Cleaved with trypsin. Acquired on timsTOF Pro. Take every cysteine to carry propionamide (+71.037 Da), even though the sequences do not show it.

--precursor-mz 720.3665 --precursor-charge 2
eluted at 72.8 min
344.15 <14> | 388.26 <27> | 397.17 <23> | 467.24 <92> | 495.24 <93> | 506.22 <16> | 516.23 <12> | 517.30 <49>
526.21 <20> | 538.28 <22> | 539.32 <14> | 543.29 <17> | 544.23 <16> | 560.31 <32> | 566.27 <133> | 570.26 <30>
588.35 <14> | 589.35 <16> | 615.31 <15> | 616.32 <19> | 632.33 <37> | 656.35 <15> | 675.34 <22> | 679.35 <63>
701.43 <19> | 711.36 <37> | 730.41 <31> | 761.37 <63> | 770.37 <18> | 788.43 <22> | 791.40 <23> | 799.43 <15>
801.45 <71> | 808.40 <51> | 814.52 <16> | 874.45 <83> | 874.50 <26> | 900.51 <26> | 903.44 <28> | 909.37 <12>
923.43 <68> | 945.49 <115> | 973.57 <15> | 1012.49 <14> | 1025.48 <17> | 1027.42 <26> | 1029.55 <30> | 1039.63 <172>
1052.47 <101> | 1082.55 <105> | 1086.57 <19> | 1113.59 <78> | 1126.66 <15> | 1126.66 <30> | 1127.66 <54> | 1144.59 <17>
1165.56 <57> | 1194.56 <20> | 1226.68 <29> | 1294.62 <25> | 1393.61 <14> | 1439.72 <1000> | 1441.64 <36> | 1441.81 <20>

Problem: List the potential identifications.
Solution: [Gln->pyro-Glu]-QVFHALEDELQK, confident, 99%

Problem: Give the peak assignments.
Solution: 388.26 is y3 | 517.30 is y4 | 632.33 is y5 | 761.37 is y6 | 874.45 is y7 | 945.49 is y8 | 1082.55 is y9 | 615.31 is y10++ | 495.24 is b4 | 566.27 is b5 | 679.35 is b6 | 808.40 is b7 | 923.43 is b8 | 1052.47 is b9 | 1165.56 is b10 | 467.24 is a4 | 538.28 is a5 | 711.36 is p-H2O++ | 1439.72 is p

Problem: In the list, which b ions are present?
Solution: b4, b5, b6, b7, b8, b9 and b10.

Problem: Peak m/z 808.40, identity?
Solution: The signal at m/z 808.40 corresponds to b7, namely the first 7 residues (QVFHALE), charge 1+.

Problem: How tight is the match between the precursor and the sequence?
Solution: The theoretical value, m/z 720.3619, yields a relative error of +6.4 ppm.

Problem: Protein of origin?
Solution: Dystonin (DST, Q03001), residues 1227 to 1238.